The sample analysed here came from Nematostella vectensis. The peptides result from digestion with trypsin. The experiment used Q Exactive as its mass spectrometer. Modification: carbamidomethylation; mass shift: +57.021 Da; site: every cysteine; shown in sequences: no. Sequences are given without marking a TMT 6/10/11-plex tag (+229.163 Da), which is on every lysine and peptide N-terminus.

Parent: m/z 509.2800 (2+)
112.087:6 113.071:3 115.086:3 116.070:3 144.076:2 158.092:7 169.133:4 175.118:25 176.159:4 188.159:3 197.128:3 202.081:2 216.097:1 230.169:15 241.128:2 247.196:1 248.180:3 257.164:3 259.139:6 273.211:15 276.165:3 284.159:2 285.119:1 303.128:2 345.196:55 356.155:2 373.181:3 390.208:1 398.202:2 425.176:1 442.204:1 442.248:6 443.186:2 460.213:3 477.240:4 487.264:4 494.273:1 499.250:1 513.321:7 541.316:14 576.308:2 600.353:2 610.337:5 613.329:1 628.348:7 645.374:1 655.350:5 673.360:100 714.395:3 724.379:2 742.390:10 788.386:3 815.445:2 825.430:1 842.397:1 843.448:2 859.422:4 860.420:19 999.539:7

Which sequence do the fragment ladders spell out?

Precursor m/z 509.2800, charge 2+, neutral mass 1016.545 Da.

Take water plus a proton (19.018) as the start and read the y series from the C-terminus:
y1 175.118: +156.100 = R
y2 276.165: +101.047 = T
y3 390.208: +114.043 = N
y4 477.240: +87.032 = S
y5 576.308: +99.068 = V
y6 673.360: +97.052 = P
MH+ minus the last y ion: 344.19 = D with the terminal +229.16

With a proton (1.007) as the starting point, the b ladder from the N-terminus reads:
b1 345.196: +344.189 = D with the terminal +229.16
b2 442.248: +97.052 = P
b3 541.316: +99.068 = V
b4 628.348: +87.032 = S
b5 742.390: +114.042 = N
(MH+ - H2O) less the final b ion: 257.15 = a gap (could be R + T, in either order)

Peptide: DPVSNTR | calculated mass: 1016.545 Da.

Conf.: 99%
Ions assigned: 112.09 -> imm R-17 | 158.09 -> y1-17 | 169.13 -> internal-PV-28 | 175.12 -> y1 | 197.13 -> internal-PV | 202.08 -> internal-SN | 216.10 -> internal-NT | 230.17 -> tag ion | 259.14 -> y2-17 | 276.17 -> y2 | 284.16 -> internal-PVS | 285.12 -> internal-SNT-18 | 303.13 -> internal-SNT | 345.20 -> b1 | 373.18 -> y3-17 | 390.21 -> y3 | 398.20 -> internal-PVSN | 442.25 -> b2 | 460.21 -> y4-17 | 477.24 -> y4 | 499.25 -> internal-PVSNT | 513.32 -> a3 | 541.32 -> b3 | 576.31 -> y5 | 600.35 -> a4 | 610.34 -> b4-18 | 628.35 -> b4 | 655.35 -> y6-18 | 673.36 -> y6 | 714.40 -> a5 | 724.38 -> b5-18 | 742.39 -> b5 | 825.43 -> b6-18